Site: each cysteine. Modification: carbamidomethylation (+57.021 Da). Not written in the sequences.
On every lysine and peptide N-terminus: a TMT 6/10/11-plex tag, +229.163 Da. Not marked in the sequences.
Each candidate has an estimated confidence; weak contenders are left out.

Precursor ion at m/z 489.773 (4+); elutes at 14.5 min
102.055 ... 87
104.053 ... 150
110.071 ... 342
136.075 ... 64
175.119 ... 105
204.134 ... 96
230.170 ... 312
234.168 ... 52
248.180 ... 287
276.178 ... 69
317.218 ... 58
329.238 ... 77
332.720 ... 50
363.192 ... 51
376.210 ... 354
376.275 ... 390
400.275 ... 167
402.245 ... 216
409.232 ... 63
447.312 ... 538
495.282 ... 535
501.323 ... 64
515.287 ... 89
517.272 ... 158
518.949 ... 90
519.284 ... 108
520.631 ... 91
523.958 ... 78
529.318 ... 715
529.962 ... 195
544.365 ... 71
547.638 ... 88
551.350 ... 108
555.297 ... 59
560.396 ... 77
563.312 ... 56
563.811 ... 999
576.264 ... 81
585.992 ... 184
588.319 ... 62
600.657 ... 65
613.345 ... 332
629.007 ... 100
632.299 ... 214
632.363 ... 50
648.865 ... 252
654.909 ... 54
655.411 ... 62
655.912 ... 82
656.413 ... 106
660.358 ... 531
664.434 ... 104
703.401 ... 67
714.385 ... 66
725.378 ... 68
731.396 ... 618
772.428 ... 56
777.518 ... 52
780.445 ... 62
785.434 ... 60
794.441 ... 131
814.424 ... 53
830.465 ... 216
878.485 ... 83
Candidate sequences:
1) VAEMAVHKDDINR 0.99
Modified residues: only the fixed ones; Intensity explained: 65%; Backbone bonds with an ion: 11 of 12; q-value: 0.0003; From protein: CTLH domain-containing protein (CTHT_0039350, G0S492); Protein positions: 23-35; Taxon: Chaetomium thermophilum; Observed mass: 1955.063 Da
Labelled peaks:
102.055 ... 87 imm(E)
104.053 ... 150 imm(M)
110.071 ... 342 imm(H)
136.075 ... 64 ?
175.119 ... 105 y1
204.134 ... 96 ?
230.170 ... 312 tag ion
234.168 ... 52 ?
248.180 ... 287 ?
276.178 ... 69 ?
317.218 ... 58 ?
329.238 ... 77 b1
332.720 ... 50 ?
363.192 ... 51 ?
376.210 ... 354 y7³⁺
376.275 ... 390 ?
400.275 ... 167 b2
402.245 ... 216 y3
409.232 ... 63 y8³⁺
447.312 ... 538 ?
495.282 ... 535 y6²⁺
501.323 ... 64 a3
515.287 ... 89 ?
517.272 ... 158 y4
518.949 ... 90 b10³⁺
519.284 ... 108 b10³⁺ M+1
520.631 ... 91 ?
523.958 ... 78 ?
529.318 ... 715 b3
529.962 ... 195 ?
544.365 ... 71 ?
547.638 ... 88 ?
551.350 ... 108 ?
555.297 ... 59 y7-NH3²⁺
560.396 ... 77 ?
563.312 ... 56 ?
563.811 ... 999 y7²⁺
576.264 ... 81 ?
585.992 ... 184 ?
588.319 ... 62 int. KDD
600.657 ... 65 ?
613.345 ... 332 y8²⁺
629.007 ... 100 ?
632.299 ... 214 y5
632.363 ... 50 a4
648.865 ... 252 y9²⁺
654.909 ... 54 ?
655.411 ... 62 ?
655.912 ... 82 ?
656.413 ... 106 ?
660.358 ... 531 b4
664.434 ... 104 ?
703.401 ... 67 a5
714.385 ... 66 y10²⁺
725.378 ... 68 int. HKDD
731.396 ... 618 b5
772.428 ... 56 ?
777.518 ... 52 ?
780.445 ... 62 ?
785.434 ... 60 ?
794.441 ... 131 ?
814.424 ... 53 y12²⁺
830.465 ... 216 b6
878.485 ... 83 ?

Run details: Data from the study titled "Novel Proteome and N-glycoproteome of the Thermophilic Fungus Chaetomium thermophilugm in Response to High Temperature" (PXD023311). Sample organism: Thermochaetoides thermophila. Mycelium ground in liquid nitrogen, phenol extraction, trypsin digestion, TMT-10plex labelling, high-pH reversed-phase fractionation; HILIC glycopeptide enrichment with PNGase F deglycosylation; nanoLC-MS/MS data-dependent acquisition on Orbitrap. Conditions of this sample: strain: CGMCC 3.17990; material: mycelium; medium: CCM medium; time: 3 days growth; temperature: 30, 50 and 55 °C mixed in one TMT set; fraction: 17. enzyme=trypsin. Instrument and fragmentation method: Q Exactive Plus, HCD.